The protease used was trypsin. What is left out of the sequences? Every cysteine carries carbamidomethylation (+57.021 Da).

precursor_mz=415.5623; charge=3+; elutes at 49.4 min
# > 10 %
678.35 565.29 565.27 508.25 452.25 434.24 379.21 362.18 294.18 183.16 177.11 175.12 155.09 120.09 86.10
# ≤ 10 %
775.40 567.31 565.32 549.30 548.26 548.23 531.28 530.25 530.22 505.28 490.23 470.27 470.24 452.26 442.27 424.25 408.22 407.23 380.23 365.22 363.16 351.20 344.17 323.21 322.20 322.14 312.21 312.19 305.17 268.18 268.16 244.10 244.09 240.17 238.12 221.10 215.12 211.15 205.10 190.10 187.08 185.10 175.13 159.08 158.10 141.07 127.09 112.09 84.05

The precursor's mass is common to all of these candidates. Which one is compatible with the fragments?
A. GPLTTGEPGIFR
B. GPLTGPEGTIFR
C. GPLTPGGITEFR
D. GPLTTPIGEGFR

Option: D; peptide: GPLTTPIGEGFR. Ion types: b and y; matched: 6 for A, 4 for B, 4 for C and 12 for D.

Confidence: 0.99
Fragment annotation:
b2: 155.09
y1-NH3: 158.10
y1: 175.12
y3(2+): 190.10
internal PL: 211.15
a3: 240.17
internal GEG: 244.09
b3: 268.16
internal PLT-H2O: 294.18
y2-NH3: 305.17
internal PLT: 312.19
y2: 322.20
b4-H2O: 351.20
y3-NH3: 362.18
y3: 379.21
a5: 442.27
b5-H2O: 452.25
b5: 470.27
y4-H2O: 490.23
y4: 508.25
y5-NH3: 548.26
b6-H2O: 549.30
y5: 565.27
b6: 567.31
y6: 678.35
y7: 775.40